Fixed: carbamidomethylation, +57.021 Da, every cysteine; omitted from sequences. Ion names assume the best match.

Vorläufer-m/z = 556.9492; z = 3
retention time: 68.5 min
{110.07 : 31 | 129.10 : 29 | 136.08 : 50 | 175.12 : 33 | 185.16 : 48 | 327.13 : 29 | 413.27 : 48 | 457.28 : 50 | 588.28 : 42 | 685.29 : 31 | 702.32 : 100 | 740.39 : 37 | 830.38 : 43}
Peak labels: 175.12 -> y1 +R | 588.28 -> y4 +YYS | 702.32 -> y5 +N | 830.38 -> y6 +Q | 457.28 -> b3 +K(gg)TL | 740.39 -> b6 +PAD | 685.29 -> y5-17 | 136.08 -> immonium Y
Suggested sequence: K(gg)TLPADVQNYYSR (prob. 0.99)
Bonds covered: 6 of 12
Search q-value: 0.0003
Protein's organism: Homo sapiens
Residues whose order the peaks leave open: K1-L3, P4-D6, Y10-S12

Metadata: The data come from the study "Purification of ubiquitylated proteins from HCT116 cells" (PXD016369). The analysed material came from Homo sapiens. Urea lysis with bortezomib; ubiquitylated proteins captured with biotinylated TR-TUBE and streptavidin beads, trypsin digestion, K-ε-GG antibody enrichment of di-Gly peptides, SDB/GC desalting; label-free LC-MS/MS on Q Exactive. The sample: strain: HCT116; material: cells; health: colon carcinoma; treatment: untreated; dose: 0 M; time: 0 min; extract: di-Gly peptide enrichment of TUBE-captured ubiquitylated proteins. Cleavage enzyme: trypsin. MS/MS acquired on Q Exactive.